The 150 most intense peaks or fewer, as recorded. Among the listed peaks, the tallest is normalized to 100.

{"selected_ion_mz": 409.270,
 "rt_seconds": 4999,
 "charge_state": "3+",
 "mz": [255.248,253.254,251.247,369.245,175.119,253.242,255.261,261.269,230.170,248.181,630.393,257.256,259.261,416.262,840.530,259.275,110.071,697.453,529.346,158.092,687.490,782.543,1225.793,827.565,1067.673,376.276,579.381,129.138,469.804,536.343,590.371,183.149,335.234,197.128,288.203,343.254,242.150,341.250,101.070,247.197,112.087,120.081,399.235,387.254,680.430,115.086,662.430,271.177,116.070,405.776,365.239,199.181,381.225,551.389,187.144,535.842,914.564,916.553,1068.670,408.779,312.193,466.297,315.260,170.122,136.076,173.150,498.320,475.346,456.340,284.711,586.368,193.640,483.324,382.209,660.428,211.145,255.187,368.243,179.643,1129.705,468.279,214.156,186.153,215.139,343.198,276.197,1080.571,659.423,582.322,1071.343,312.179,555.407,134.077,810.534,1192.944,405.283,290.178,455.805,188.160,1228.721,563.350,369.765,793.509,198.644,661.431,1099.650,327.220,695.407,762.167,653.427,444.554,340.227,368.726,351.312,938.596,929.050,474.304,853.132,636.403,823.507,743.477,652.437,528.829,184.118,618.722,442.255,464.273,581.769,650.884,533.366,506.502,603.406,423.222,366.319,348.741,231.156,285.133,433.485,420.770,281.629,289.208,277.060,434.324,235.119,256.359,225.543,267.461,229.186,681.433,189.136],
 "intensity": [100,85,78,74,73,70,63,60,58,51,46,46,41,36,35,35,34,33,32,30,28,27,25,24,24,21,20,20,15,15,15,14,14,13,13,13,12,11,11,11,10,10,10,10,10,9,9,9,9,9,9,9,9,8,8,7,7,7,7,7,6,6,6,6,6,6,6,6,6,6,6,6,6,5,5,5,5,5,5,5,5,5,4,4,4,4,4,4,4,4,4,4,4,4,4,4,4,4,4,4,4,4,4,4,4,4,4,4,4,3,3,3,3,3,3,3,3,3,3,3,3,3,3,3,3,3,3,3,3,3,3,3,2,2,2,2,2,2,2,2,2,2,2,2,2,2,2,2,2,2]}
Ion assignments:
175.119	y1 +R
288.203	y2 +I
416.262	y3 +Q
529.346	y4 +I
630.393	y5 +T
743.477	y6 +I
840.530	y7 +P
420.770	y7²⁺
193.640	b1²⁺ +[+229.1629]-R
483.324	b2 +P
697.453	b4 +IT
810.534	b5 +I
405.776	b5²⁺
938.596	b6 +Q
469.804	b6²⁺
158.092	y1-NH3
271.177	y2-NH3
399.235	y3-NH3
823.507	y7-NH3
466.297	b2-NH3
579.381	b3-NH3
680.430	b4-NH3
340.227	b4-H2O²⁺
793.509	b5-NH3
782.543	a5
1225.793	precursor
312.193	internal-PIT
343.198	internal-TIQ
101.070	imm Q
112.087	imm R-NH3
230.170	tag ion
129.138	reporter ion
289.208	y2 isotope
681.433	b4-NH3 isotope
Shortlist:
* [+229.1629]-RPITIQIR (probable, 90%)
Mods: a TMT 6/10/11-plex tag on the N-terminus
Molecular formula: C52[13C]4H101N16[15N]O13
Intensity explained: 30%
Taxon: Mytilus galloprovincialis
Residues whose order the peaks leave open: none

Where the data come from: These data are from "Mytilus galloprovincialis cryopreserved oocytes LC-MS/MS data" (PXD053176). In terms of species, the sample is from Mytilus galloprovincialis. Digestion enzyme: trypsin. MS used: LTQ Orbitrap Elite.